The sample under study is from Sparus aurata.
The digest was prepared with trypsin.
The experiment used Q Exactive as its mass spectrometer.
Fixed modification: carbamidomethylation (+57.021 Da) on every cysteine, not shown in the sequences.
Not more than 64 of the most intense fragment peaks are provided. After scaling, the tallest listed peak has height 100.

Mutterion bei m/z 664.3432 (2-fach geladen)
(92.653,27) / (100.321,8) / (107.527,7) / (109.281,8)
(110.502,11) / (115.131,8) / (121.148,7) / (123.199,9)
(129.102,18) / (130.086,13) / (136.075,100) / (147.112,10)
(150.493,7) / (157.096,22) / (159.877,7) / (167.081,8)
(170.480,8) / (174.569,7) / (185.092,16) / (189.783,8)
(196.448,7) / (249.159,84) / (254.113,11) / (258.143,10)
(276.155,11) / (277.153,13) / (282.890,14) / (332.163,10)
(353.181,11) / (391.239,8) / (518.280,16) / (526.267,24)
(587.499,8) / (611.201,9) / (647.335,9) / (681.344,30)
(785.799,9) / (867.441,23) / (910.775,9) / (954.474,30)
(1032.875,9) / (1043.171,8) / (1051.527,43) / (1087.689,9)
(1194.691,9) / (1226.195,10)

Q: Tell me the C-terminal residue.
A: Lysine (K)

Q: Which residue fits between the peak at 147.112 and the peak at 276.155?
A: Observed difference: 129.043. Matching residue: glutamate (E). Residue mass: 129.043.

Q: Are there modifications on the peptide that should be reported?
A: The answer is no.

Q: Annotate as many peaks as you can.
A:
m/z 147.112: y1
m/z 276.155: y2
m/z 518.280: y4
m/z 681.344: y5
m/z 867.441: y7
m/z 954.474: y8
m/z 1051.527: y9
m/z 526.267: y9++
m/z 277.153: b2
m/z 647.335: b6
m/z 129.102: y1-H2O
m/z 130.086: y1-NH3
m/z 258.143: y2-H2O
m/z 249.159: a2
m/z 157.096: internal PS-CO
m/z 167.081: internal PS-H2O
m/z 185.092: internal PS
m/z 136.075: imm. Y

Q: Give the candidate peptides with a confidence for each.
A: YLPSSVYLEEK - 0.99

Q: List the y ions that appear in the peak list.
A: y1, y2, y4, y5, y7, y8 and y9.

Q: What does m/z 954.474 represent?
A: The identity of the m/z 954.474 peak is y8: the last 8 residues (SSVYLEEK), charge 1+.